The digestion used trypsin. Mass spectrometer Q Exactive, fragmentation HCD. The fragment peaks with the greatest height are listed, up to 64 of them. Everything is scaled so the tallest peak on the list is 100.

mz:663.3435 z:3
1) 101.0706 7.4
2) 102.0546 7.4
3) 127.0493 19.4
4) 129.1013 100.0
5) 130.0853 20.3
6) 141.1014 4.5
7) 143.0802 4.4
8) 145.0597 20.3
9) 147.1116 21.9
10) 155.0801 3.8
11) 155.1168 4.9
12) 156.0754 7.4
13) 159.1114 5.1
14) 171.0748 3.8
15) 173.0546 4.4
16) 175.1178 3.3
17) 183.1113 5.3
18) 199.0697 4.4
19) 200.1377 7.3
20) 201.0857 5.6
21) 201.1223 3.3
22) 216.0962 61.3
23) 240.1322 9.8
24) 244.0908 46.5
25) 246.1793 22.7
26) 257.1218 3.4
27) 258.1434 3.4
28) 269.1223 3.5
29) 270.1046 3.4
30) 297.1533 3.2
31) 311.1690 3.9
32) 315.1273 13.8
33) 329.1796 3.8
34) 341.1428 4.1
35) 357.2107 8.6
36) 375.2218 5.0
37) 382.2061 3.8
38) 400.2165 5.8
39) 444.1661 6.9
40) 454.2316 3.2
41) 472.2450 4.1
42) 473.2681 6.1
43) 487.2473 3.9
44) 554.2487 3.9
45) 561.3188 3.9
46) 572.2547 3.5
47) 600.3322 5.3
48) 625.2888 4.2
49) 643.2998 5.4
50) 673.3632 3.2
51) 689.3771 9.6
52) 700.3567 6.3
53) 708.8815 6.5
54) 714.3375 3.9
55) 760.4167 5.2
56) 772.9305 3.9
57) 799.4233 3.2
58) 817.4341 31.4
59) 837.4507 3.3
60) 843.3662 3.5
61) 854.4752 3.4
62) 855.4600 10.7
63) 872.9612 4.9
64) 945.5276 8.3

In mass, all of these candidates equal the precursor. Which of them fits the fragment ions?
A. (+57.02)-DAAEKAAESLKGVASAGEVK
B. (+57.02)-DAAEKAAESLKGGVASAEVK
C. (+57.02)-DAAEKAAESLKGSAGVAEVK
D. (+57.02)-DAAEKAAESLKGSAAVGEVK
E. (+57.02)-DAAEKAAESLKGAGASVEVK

Result: E, (+57.02)-DAAEKAAESLKGAGASVEVK. Ion matches (b and y): 18 for A, 18 for B, 18 for C, 18 for D and 20 for E.

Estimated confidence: 90%
Fragment ions: y1 +K at 147.1116, y2 +V at 246.1793, y3 +E at 375.2218, y5 +SV at 561.3188, y7 +GA at 689.3771, y8 +A at 760.4167, y9 +G at 817.4341, y10 +K at 945.5276, y10^2+ at 473.2681, y14^2+ at 673.3632, y15^2+ +A at 708.8815, y16^2+ +K at 772.9305, y17^2+ +E at 837.4507, y18^2+ +A at 872.9612, b1 +(+57.02)-D at 173.0546, b2 +A at 244.0908, b3 +A at 315.1273, b4 +E at 444.1661, b6 +KA at 643.2998, b7 +A at 714.3375, y1-H2O at 129.1013, y1-NH3 at 130.0853, y3-H2O at 357.2107, y9-H2O at 799.4233, y9-H2O^2+ at 400.2165, b5-H2O at 554.2487, b6-H2O at 625.2888, a1 at 145.0597, a2 at 216.0962, int. AA at 143.0802, int. SL-H2O at 183.1113, int. KA at 200.1377, int. AE at 201.0857, int. SL at 201.1223, int. EK-H2O at 240.1322, int. GAGA at 257.1218, int. EK at 258.1434, int. AEK-H2O at 311.1690, int. AEK at 329.1796, Imm-E at 102.0546